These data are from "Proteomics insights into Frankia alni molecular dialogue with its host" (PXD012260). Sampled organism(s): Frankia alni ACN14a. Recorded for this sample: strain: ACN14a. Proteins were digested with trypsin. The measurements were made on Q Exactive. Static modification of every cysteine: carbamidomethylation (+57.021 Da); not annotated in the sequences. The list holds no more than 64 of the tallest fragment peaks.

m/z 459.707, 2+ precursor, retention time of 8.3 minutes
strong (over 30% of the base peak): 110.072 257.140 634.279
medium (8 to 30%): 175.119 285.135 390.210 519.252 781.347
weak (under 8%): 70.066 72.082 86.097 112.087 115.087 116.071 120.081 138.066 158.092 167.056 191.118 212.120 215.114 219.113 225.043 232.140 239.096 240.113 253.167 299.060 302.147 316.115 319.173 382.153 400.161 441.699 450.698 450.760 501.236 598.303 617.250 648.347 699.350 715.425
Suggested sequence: HFDEASGR
Estimated probability: 0.99
Molecular formula: C38H55N13O14
Explained intensity: 85%
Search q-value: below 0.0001
Species: Frankia alni
Residues the ladder does not order: none
Assignments: 175.119 (y1), 232.140 (y2), 319.173 (y3), 390.210 (y4), 519.252 (y5), 634.279 (y6), 781.347 (y7), 285.135 (b2), 400.161 (b3), 158.092 (y1-NH3), 215.114 (y2-NH3), 302.147 (y3-NH3), 617.250 (y6-NH3), 382.153 (b3-H2O), 257.140 (a2), 450.698 (prec-H2O^2), 316.115 (internal DEA), 110.072 (H immonium), 112.087 (R-NH3 immonium), 120.081 (F immonium)